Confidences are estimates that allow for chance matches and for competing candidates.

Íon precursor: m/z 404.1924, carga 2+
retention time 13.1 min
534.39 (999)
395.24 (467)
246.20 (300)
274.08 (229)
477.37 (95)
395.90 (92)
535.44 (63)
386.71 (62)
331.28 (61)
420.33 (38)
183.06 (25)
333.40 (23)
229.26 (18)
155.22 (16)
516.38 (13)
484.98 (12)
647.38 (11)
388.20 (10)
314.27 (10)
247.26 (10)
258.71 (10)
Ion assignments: 246.20 = y2 or a2; 274.08 = b2; 331.28 = b3; 333.40 = y3; 395.24 = precursor-H2O++; 420.33 = y4; 477.37 = y5; 534.39 = y6; 535.44 = y6 isotope
Likeliest peptide: C(cam)LGGSSAR
Reliability: 0.99
Modified residues: carbamidomethylation on C1 | Formula: C30H54N12O12S | Theoretical neutral mass: 806.3705 Da | Precursor error: -0.3 ppm | Intensity explained: 89% | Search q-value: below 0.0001 | Order not shown by the fragments: C1-L2, S6-R8

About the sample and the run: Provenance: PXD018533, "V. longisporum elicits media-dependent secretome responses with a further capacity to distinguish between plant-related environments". Sample from Verticillium longisporum. Sample details: strain: Vl43; material: culture supernatant (exoproteome); medium: simulated xylem medium; time: 4 days in test medium after 4 days pre-culture. Digestion enzyme: trypsin. Recorded with CID fragmentation (instrument: LTQ Orbitrap Velos). Fragments were measured at unit resolution, so match them within 0.5 m/z.